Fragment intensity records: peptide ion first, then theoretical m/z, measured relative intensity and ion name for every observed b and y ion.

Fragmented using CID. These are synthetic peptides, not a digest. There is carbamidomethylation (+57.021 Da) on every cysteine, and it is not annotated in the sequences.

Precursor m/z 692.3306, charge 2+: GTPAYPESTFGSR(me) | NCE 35
327.166 3 b4
480.257 1 y4
490.230 28 b5
529.251 2 y9++
613.296 100 y11++
663.820 1 y12++
668.336 1 y6
797.379 1 y7
894.432 63 y8
1057.495 8 y9

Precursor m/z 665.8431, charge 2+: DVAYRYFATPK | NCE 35
215.103 13 b2
286.140 28 b3
441.745 17 y7++
449.203 20 b4
458.222 1 b7++
523.277 34 y8++
558.795 94 y9++
563.319 1 y5
592.790 2 b10++
608.330 23 y10++
768.367 2 b6
882.483 100 y7
1045.547 26 y8
1116.584 22 y9

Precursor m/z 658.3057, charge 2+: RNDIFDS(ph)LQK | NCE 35
271.151 16 b2
275.171 7 y2
323.669 1 b5++
381.182 12 b6++
386.178 47 b3
388.255 25 y3
409.178 5 y6++
464.682 6 b7++
465.720 4 y7++
499.262 32 b4
521.224 3 b8++
523.234 8 y8++
555.254 99 y4
580.255 11 y9++
585.253 6 b9++
646.331 31 b5
670.281 4 y5
761.358 100 b6
817.349 16 y6
928.356 2 b7
930.433 32 y7
1041.440 2 b8
1045.460 12 y8
1159.503 2 y9
1169.499 31 b9

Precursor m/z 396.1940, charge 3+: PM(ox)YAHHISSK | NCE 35
147.113 6 y1
234.145 3 y2
245.095 6 b2
286.164 78 y5++
308.631 12 b5++
321.177 17 y3
354.693 9 y6++
377.160 38 b6++
390.212 100 y7++
408.159 3 b3
433.703 16 b7++
434.261 41 y4
471.743 42 y8++
477.219 12 b8++
479.196 11 b4
520.735 11 b9++
545.261 31 y9++
571.320 11 y5
616.255 31 b5
708.379 3 y6
753.314 2 b6

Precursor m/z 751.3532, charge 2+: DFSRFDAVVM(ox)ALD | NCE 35
247.129 3 y2
318.166 5 y3
465.201 12 y4
506.236 2 b4
564.270 22 y5
576.790 2 y10++
592.774 7 b10++
620.306 7 y11++
628.292 78 b11++
653.304 4 b5
663.338 6 y6
684.834 100 b12++
693.840 15 y12++
734.375 5 y7
768.331 4 b6
839.368 7 b7
849.402 2 y8
938.437 34 b8
996.471 2 y9
1037.505 26 b9
1184.541 10 b10
1239.604 2 y11
1255.578 10 b11

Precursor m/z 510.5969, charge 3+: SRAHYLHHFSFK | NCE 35
147.113 3 y1
191.110 1 y3++
226.622 2 b4++
244.140 3 b2
294.181 12 y2
308.154 13 b5++
315.178 1 b3
333.174 11 y5++
364.696 12 b6++
381.213 8 y3
401.703 22 y6++
433.225 20 b7++
452.236 24 b4
458.245 13 y7++
501.754 100 b8++
528.282 17 y4
539.777 8 y8++
575.289 20 b9++
608.307 2 y9++
615.300 15 b5
618.805 11 b10++
643.825 3 y10++
665.341 37 y5
692.339 29 b11++
721.876 2 y11++
728.384 32 b6
802.399 21 y6
865.443 15 b7
915.484 4 y7
1002.502 1 b8

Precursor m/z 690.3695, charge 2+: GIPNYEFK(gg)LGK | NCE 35
605.317 100 y9++
661.859 2 y10++
706.425 1 y5
835.467 1 y6
1209.626 2 y9

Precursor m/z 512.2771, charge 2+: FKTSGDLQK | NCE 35
275.171 1 y2
276.171 36 b2
377.218 6 b3
388.255 13 y3
439.224 15 b8++
464.250 2 b4
503.282 74 y4
560.304 6 y5
636.299 9 b6
647.336 21 y6
748.384 100 y7
749.383 32 b7
876.479 6 y8
877.441 10 b8

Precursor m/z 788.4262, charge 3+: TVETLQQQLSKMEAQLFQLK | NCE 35
260.197 6 y2
330.166 2 b3
388.255 15 y3
424.255 2 y7++
431.214 2 b4
535.324 70 y4
544.298 5 b5
618.344 9 y10++
628.846 25 b11++
648.408 28 y5
661.860 7 y11++
672.356 6 b6
694.366 11 b12++
718.403 5 y12++
758.887 44 b13++
776.466 33 y6
794.406 6 b14++
800.415 3 b7
846.461 9 y14++
847.504 42 y7
858.435 39 b15++
910.490 28 y15++
914.977 100 b16++
928.473 7 b8
967.032 12 y16++
976.546 20 y8
988.512 40 b17++
1017.556 31 y17++
1041.557 8 b9
1052.541 32 b18++
1082.078 96 y18++
1107.587 7 y9
1109.083 20 b19++
1128.589 9 b10
1256.684 4 b11
1387.725 3 b12
1516.768 1 b13
1587.805 1 b14

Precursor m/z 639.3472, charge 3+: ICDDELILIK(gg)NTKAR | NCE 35
246.156 1 y2
274.122 5 b2
389.149 2 b3
416.243 3 y6++
472.785 1 y7++
504.176 1 b4
529.327 2 y8++
585.870 5 y9++
589.342 3 y5
706.933 4 y11++
746.303 2 b6
764.446 6 y12++
771.895 1 b12++
821.960 100 y13++
831.480 3 y6
835.943 1 b13++
859.387 3 b7
901.975 27 y14++
944.564 1 y7
972.471 2 b8
1057.648 1 y8